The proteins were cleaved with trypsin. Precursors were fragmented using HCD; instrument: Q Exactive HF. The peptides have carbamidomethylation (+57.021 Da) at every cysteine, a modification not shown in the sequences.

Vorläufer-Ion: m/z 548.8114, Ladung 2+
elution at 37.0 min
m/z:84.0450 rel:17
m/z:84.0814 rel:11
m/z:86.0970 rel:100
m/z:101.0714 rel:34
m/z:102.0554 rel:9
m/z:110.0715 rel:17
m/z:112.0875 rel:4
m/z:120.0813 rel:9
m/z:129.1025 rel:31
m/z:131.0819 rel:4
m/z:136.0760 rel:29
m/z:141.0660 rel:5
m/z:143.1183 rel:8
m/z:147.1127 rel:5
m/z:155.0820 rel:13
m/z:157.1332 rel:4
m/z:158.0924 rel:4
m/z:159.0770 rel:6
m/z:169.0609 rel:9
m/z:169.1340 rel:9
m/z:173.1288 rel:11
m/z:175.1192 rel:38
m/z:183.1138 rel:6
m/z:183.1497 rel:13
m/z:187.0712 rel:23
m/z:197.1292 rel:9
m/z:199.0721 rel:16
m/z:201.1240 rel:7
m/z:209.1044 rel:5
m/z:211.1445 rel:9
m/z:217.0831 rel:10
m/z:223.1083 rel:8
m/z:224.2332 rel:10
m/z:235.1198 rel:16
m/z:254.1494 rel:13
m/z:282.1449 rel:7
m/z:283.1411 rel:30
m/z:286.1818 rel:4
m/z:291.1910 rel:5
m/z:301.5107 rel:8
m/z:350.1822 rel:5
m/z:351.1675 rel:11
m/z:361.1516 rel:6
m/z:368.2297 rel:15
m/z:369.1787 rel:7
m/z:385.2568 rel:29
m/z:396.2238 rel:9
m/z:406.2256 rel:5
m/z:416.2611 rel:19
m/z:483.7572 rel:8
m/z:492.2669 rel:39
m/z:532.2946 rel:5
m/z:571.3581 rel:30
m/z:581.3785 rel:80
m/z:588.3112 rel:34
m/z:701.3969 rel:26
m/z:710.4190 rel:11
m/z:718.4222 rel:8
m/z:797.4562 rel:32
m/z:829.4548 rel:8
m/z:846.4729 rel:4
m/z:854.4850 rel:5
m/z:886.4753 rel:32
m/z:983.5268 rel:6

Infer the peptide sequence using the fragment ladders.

The neutral mass calculated from the precursor m/z 548.8114 and charge 2+ is 1095.608 Da.

Take water plus a proton (19.018) as the start and read the y series from the C-terminus:
y1 175.1192: +156.1014 = R
y3 416.2611: +241.1419 = a gap (could be L/I + Q, in either order)
y5 588.3112: +172.0501 = a gap (could be D + G, in either order)
y6 701.3969: +113.0857 = L/I
y7 829.4548: +128.0579 = Q
y8 886.4753: +57.0205 = G
y9 983.5268: +97.0515 = P
Remaining mass between the last y ion and MH+: 113.09 = L/I

Here is the b series, read from the N-terminus and starting from a proton (1.007):
b2 211.1445: +210.1372 = a gap (could be L/I + P, in either order)
b4 396.2238: +185.0793 = a gap (could be A + N, or G + Q, in either order)

These steps get as far as LPGQL[gap 172.0501][gap 241.1419]R, leaving the gaps open. Any L could be I.

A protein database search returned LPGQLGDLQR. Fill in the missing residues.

The gap of 172.0501 is GD, calculated 172.048.
The gap of 241.1419 is LQ, calculated 241.143.
Total: 1095.604 Da calculated, 1095.608 Da from the precursor.

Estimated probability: 99%
Peak labels: y1+ 175.12, y3+ 416.26, y5+ 588.31, y6+ 701.40, y7+ 829.45, y8+ 886.48, y9+ 983.53, y9++ 492.27, b2+ 211.14, b4+ 396.22, y1-NH3+ 158.09, y7-H2O++ 406.23, y9-NH3++ 483.76, a2+ 183.15, a4+ 368.23, internal PGQ 283.14, immonium Q-NH3 84.05, immonium L/I 86.10, immonium Q 101.07, immonium R-NH3 112.09